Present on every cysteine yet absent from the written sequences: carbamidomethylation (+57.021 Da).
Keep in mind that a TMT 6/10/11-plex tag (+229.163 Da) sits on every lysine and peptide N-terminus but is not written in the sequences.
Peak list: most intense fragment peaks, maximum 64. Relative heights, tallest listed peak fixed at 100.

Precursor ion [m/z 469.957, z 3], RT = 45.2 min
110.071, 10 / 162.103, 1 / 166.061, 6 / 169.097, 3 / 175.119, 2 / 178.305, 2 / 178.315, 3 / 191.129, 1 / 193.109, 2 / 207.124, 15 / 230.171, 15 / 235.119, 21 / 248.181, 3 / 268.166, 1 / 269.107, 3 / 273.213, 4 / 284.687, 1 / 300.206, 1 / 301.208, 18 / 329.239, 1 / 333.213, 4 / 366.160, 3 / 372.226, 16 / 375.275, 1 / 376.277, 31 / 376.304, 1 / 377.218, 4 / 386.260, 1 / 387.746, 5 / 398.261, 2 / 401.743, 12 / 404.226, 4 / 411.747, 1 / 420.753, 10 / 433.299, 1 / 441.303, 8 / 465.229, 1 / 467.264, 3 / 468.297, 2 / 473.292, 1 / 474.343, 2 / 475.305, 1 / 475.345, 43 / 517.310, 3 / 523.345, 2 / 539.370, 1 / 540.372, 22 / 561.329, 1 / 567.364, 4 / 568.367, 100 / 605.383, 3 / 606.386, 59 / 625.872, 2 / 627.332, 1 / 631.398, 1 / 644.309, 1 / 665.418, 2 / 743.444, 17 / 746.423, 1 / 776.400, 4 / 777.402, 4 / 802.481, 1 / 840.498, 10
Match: APAVPHMVK (confidence 0.99)
Chemical formula: C59[13C]8H112N14[15N]2O14S
Order not shown by the fragments: A3-V4
Peaks accounted for:
376.277 → y1
475.345 → y2
606.386 → y3
743.444 → y4
372.226 → y4++
840.498 → y5
420.753 → y5++
301.208 → b1
398.261 → b2
568.367 → b4
665.418 → b5
802.481 → b6
401.743 → b6++
467.264 → b7++
273.213 → a1
441.303 → a3
540.372 → a4
169.097 → internal PA
207.124 → internal PH-CO
235.119 → internal PH
268.166 → internal PAV
269.107 → internal HM
366.160 → internal PHM
465.229 → internal VPHM
110.071 → imm H
230.171 → cleaved tag
Probably mixed in: VGSSTDLITQR [z=3] - y1 175.119, b2 386.260, y3 404.226, b3 473.292, y4 517.310, b6 776.400

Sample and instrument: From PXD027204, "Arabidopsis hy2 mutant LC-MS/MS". Organism of origin: Arabidopsis thaliana. Recorded for this sample: strain: Col-4; material: seedlings; genotype: wild type; medium: half-strength Murashige and Skoog, 1% sucrose, agar; fraction: 5. The sample was digested using trypsin. The mass spectrometer used was Orbitrap Fusion Lumos, with HCD as the fragmentation method.